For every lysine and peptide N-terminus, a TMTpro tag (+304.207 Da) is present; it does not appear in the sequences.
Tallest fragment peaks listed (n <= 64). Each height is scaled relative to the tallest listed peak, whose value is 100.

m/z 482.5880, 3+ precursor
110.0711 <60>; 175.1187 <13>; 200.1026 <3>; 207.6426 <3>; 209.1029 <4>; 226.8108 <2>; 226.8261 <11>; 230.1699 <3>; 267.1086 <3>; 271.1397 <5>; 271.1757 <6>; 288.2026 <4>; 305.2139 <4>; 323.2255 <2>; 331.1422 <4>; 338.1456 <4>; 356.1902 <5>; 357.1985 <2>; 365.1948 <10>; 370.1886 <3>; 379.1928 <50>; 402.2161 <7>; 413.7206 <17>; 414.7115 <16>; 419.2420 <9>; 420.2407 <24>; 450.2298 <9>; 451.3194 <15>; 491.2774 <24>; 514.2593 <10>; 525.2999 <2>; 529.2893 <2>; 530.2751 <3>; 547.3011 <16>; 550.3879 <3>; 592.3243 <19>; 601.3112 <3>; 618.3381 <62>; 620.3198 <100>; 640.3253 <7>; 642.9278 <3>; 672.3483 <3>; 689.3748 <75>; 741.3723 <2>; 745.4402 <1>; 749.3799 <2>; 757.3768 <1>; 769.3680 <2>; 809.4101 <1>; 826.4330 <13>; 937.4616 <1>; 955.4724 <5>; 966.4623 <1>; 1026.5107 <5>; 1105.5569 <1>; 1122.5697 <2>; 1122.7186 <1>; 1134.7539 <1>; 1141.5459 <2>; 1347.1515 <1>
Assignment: DAEHAAQMLR (99%)
Molecular formula: C54[13C]7H101N17[15N]2O19S
Precursor mass error: +0.3 ppm
Intensity explained: 88%
Bonds covered: 9 of 9
Neutral mass: 1444.742 Da
Order taken from the database: none
Ions assigned: imm H 110.0711 | y1 175.1187 | internal AQ 200.1026 | internal HA 209.1029 | internal EH 267.1086 | internal AAQ 271.1397 | y2-NH3 271.1757 | y2 288.2026 | intact tag 305.2139 | internal AQM 331.1422 | internal AEH 338.1456 | b4-H2O^2 370.1886 | b4^2 379.1928 | y3-NH3 402.2161 | y7^2 413.7206 | b5^2 414.7115 | y3 419.2420 | b1 420.2407 | b6^2 450.2298 | b2 491.2774 | b7^2 514.2593 | y4-H2O 529.2893 | y4-NH3 530.2751 | y4 547.3011 | a3 592.3243 | y5-NH3 601.3112 | y5 618.3381 | b3 620.3198 | y6-NH3 672.3483 | y6 689.3748 | b4 757.3768 | y7-NH3 809.4101 | y7 826.4330 | y8-H2O 937.4616 | y8 955.4724 | y9 1026.5107

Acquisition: Proteins were cut into peptides with trypsin. The mass spectrometer was Orbitrap Fusion Lumos.